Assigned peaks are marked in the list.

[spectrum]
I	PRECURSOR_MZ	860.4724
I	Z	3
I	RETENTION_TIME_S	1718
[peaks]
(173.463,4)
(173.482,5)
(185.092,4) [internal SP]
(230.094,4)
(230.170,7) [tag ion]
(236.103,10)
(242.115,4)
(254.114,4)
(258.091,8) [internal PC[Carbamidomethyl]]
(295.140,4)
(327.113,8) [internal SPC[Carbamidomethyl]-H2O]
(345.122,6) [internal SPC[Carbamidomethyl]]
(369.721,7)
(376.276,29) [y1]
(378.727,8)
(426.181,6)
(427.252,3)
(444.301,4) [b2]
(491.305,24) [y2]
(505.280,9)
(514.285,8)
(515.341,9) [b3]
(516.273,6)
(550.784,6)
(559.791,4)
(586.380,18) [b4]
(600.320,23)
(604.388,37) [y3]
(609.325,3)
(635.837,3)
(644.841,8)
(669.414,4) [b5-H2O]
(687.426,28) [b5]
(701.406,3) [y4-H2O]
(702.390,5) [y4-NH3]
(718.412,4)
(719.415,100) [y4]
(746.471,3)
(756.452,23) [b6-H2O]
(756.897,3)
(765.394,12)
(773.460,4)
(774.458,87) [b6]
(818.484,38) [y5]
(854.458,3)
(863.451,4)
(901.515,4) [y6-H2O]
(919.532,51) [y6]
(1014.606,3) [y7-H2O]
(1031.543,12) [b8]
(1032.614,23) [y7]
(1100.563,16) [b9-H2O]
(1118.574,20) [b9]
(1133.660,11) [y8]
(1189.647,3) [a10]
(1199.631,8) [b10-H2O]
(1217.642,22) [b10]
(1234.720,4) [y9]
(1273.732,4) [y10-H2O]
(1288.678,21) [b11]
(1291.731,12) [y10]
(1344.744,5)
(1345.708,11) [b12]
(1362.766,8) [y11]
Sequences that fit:
* [TMT6plex]-TLAATSPC[Carbamidomethyl]SVAGTTLTVN[Deamidated]LDK[TMT6plex] 99%
Modifications: a TMT 6/10/11-plex tag on the N-terminus, carbamidomethylation on C8, deamidation on N18 and a TMT 6/10/11-plex tag on K21 | Calculated monoisotopic mass: 2578.3930 Da | Mass error: +0.9 ppm | Explained intensity: 80% | Observed mass: 2578.395 Da | Stretches of unproven order: T1-L2, P7-C8

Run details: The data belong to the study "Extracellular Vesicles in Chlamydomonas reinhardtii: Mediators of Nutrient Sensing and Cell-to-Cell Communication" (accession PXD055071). The sample originates from Chlamydomonas reinhardtii. The study examines extracellular vesicles released by the green microalga Chlamydomonas reinhardtii at different growth stages and under nitrogen depletion. EV proteomes were compared across logarithmic growth, nitrogen depletion and plateau (stationary) stage cultures, each in triplicate. Conditions of this sample: material: extracellular vesicles from culture medium. Protease: trypsin. Fragmentation by HCD; spectra measured on Orbitrap Fusion.